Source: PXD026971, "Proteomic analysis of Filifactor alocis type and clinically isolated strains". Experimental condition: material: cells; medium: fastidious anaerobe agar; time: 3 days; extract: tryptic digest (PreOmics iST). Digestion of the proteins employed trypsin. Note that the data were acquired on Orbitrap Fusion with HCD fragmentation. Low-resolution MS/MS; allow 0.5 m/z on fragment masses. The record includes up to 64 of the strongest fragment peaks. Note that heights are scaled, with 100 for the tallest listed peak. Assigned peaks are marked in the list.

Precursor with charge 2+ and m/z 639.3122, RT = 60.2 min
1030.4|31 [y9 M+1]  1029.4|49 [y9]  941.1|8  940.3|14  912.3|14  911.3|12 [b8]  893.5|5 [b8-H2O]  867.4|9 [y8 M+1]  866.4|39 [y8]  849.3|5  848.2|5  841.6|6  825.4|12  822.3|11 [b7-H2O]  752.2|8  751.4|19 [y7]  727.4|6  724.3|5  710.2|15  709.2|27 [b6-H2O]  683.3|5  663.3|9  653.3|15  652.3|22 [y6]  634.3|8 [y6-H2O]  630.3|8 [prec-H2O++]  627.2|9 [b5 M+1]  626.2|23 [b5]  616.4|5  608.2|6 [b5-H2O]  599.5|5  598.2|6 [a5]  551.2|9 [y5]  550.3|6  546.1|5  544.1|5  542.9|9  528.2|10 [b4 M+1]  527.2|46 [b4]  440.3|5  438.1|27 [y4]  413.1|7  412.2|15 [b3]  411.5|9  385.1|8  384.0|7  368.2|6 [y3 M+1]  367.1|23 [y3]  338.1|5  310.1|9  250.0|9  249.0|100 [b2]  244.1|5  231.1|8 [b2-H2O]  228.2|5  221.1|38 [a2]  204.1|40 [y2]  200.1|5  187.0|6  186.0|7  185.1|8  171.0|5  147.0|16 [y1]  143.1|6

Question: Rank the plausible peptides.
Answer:
- [Gln->pyro-Glu]-QHYDVTLAYGK: 99%